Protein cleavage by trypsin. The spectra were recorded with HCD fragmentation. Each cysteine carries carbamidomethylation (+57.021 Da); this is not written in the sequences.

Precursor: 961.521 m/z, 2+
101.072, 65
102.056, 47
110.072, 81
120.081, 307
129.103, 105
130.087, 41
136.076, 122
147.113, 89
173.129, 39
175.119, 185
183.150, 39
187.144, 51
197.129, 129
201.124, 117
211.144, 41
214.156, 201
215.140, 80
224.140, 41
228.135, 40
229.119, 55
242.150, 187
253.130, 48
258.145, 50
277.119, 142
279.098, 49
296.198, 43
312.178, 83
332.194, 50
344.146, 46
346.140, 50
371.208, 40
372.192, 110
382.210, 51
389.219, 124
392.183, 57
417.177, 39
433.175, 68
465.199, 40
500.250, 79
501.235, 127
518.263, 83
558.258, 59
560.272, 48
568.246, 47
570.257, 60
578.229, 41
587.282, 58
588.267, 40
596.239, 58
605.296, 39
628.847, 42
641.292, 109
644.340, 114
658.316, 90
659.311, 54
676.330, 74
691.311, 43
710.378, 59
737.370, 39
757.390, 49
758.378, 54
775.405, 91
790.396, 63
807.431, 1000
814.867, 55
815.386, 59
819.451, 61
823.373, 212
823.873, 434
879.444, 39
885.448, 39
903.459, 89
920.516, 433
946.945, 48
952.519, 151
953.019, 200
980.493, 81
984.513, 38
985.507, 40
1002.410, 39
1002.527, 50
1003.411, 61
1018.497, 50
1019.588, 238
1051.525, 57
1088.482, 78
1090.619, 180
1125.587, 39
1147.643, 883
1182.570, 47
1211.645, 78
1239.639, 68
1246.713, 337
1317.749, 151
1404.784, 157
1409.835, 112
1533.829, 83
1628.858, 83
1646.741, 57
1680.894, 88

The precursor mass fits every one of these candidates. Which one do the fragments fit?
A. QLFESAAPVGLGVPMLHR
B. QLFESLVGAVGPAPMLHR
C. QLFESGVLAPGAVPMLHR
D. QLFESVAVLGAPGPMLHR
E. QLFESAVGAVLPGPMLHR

E (QLFESAVGAVLPGPMLHR). Totals of matched b and y ions: 12 for A, 10 for B, 10 for C, 14 for D and 21 for E.

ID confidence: 0.99
Peak identities:
| m/z | ion |
|---|---|
| 101.072 | a(1) |
| 102.056 | E immonium |
| 110.072 | H immonium |
| 120.081 | F immonium |
| 175.119 | y(1) |
| 183.150 | LP-CO internal |
| 211.144 | LP internal |
| 214.156 | a(2) |
| 224.140 | b(2)-H2O |
| 228.135 | AVG internal |
| 242.150 | b(2) |
| 258.145 | SAV internal |
| 277.119 | FE internal |
| 312.178 | y(2) |
| 371.208 | b(3)-H2O |
| 372.192 | b(3)-NH3 |
| 389.219 | b(3) |
| 500.250 | b(4)-H2O |
| 501.235 | b(4)-NH3 |
| 518.263 | b(4) |
| 587.282 | b(5)-H2O |
| 588.267 | b(5)-NH3 |
| 605.296 | b(5) |
| 658.316 | b(6)-H2O |
| 659.311 | b(6)-NH3 |
| 676.330 | b(6) |
| 710.378 | y(6) |
| 757.390 | b(7)-H2O |
| 758.378 | b(7)-NH3 |
| 775.405 | b(7) |
| 807.431 | y(7) |
| 885.448 | b(9)-H2O |
| 903.459 | b(9) |
| 920.516 | y(8) |
| 952.519 | prec-H2O^2 |
| 953.019 | prec-H2O^2+i |
| 984.513 | b(10)-H2O |
| 985.507 | b(10)-NH3 |
| 1002.527 | b(10) |
| 1019.588 | y(9) |
| 1090.619 | y(10) |
| 1147.643 | y(11) |
| 1246.713 | y(12) |
| 1317.749 | y(13) |
| 1404.784 | y(14) |
| 1533.829 | y(15) |
| 1680.894 | y(16) |